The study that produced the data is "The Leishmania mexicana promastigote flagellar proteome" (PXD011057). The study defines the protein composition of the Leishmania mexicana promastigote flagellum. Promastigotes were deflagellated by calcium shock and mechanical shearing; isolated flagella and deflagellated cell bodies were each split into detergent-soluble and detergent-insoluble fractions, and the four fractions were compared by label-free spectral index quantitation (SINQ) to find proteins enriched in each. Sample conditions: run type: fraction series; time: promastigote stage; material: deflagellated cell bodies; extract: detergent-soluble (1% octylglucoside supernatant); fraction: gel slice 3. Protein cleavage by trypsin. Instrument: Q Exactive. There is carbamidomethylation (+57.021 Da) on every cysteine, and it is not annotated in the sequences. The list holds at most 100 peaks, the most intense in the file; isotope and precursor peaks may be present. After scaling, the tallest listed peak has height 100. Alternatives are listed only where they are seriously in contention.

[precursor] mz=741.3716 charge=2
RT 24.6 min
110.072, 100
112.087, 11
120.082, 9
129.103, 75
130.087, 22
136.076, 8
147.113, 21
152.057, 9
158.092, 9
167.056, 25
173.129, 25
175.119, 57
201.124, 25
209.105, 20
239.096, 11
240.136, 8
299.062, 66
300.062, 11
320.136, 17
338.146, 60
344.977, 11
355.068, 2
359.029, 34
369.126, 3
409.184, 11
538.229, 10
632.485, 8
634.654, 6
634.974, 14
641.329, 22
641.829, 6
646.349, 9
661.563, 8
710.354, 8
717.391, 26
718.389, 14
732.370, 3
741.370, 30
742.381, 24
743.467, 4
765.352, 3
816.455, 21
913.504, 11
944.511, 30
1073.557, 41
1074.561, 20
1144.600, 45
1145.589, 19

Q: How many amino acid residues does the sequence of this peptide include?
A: Peptide length = 14 residues.

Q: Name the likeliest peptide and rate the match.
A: AEHAEQVAGLETAR
Match confidence: 99%

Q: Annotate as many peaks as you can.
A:
110.072,imm(H)
112.087,imm(R-17)
158.092,y(1)-17
175.119,y(1)
209.105,int HA
320.136,b(3)-18
338.146,b(3)
409.184,b(4)
538.229,b(5)
641.329,y(12)^2
641.829,y(12)^2 isotope
646.349,y(6)
717.391,y(7)
718.389,y(7) isotope
732.370,precursor-18^2
741.370,precursor^2
765.352,b(7)
816.455,y(8)
944.511,y(9)
1073.557,y(10)
1074.561,y(10) isotope
1144.600,y(11)

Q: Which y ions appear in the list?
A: y1, y6, y7, y8, y9, y10, y11 and y12.

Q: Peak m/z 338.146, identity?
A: Assignment for m/z 338.146: b(3), i.e. the first 3 residues (AEH), charge 1+.

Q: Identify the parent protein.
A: Uncharacterized protein (LMXM_32_2270, E9B466), residues 153 to 166.